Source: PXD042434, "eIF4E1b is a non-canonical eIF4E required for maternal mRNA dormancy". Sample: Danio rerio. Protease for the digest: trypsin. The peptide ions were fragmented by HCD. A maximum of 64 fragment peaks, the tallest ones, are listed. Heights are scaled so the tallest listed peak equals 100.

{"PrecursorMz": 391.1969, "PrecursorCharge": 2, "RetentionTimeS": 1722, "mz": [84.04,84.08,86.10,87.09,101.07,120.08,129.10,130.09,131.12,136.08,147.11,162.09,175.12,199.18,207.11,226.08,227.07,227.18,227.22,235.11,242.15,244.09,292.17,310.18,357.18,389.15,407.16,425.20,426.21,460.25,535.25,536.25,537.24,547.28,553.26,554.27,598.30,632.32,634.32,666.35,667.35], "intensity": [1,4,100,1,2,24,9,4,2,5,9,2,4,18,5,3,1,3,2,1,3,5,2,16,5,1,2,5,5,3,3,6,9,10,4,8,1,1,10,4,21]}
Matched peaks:
  175.12 y1
  460.25 y4
  547.28 y5
  634.32 y6
  235.11 b2
  207.11 a2
  86.10 imm. L/I
  120.08 imm. F
Candidate peptides: {"FSSGLDR": "98%"}
Modifications: none
Mass error: +3.4 ppm
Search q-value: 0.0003
Protein match: Heterogeneous nuclear ribonucleoprotein M (hnrnpm, F1R2E0)
Organism: Danio rerio
Measured neutral mass: 780.379 Da
Residues the ladder does not order: G4-D6